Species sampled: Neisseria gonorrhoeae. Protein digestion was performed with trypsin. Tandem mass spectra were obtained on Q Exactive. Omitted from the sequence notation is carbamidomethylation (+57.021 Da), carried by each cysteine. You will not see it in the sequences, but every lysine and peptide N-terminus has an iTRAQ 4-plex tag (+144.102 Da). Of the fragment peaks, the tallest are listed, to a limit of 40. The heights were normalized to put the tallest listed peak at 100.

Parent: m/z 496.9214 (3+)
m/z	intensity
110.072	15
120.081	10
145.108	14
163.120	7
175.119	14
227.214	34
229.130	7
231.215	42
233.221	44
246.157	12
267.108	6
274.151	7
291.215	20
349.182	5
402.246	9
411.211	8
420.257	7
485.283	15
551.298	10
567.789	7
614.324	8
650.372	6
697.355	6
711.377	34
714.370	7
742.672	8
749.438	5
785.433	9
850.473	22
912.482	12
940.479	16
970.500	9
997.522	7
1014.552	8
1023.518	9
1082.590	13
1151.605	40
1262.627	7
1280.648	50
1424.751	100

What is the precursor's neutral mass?
With 1.00728 as the proton mass, (m/z − 1.00728) × 3 = 1487.742 Da.

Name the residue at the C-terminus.
Arginine, R.

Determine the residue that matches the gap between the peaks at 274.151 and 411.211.
Peak-to-peak difference 137.060; matches histidine (H), residue mass 137.059.

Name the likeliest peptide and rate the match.
EHFRPEM(+15.99)INR (0.99)

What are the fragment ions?
1151.605 → y9-64
711.377 → y6-64
940.479 → b6
485.283 → y4-64
110.072 → imm(H)
175.119 → y1
145.108 → tag ion
246.157 → a1
912.482 → a6
120.081 → imm(F)
402.246 → y3
1023.518 → b7-64
614.324 → y5-64
411.211 → b2
1014.552 → y8-64
274.151 → b1
697.355 → b4-17
349.182 → b4-17^2+

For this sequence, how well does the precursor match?
Theoretical m/z 496.9214; mass error -0.1 ppm.

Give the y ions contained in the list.
y1 and y3.